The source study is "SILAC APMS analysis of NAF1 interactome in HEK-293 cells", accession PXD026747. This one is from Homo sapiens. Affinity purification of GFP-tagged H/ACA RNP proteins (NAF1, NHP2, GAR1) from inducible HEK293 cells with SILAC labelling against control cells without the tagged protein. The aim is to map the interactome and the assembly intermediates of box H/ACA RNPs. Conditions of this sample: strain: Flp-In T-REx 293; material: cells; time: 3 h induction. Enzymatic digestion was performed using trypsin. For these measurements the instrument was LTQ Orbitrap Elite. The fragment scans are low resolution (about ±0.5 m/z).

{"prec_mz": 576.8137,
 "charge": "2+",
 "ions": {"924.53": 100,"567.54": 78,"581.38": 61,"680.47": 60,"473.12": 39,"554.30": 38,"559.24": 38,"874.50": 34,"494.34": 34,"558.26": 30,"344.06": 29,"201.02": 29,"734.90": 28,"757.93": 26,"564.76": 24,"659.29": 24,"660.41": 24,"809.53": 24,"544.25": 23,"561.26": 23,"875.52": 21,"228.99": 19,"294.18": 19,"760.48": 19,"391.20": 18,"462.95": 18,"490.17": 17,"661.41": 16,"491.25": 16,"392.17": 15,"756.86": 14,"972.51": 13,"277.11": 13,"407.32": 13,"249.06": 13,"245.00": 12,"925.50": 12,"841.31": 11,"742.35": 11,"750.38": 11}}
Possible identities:
- DIDEVSSLLR(+6), 99%
Modifications: a heavy SILAC label on R10 | Mass error: -0.1 ppm | Matched intensity: 59% | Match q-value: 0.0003 | Source protein: T-complex protein 1 subunit theta (CCT8, P50990) | Position in protein: 156-165 | Organism: Homo sapiens | Residues the ladder does not order: D1-I2
Matched peaks: 228.99 = b2, 277.11 = y2-NH3, 294.18 = y2, 344.06 = b3, 407.32 = y3, 462.95 = y8++, 473.12 = b4, 494.34 = y4, 544.25 = a5, 554.30 = b5-H2O, 567.54 = p-H2O++, 581.38 = y5, 659.29 = b6, 680.47 = y6, 809.53 = y7, 841.31 = b8-H2O, 924.53 = y8, 925.50 = y8 iso1, 972.51 = b9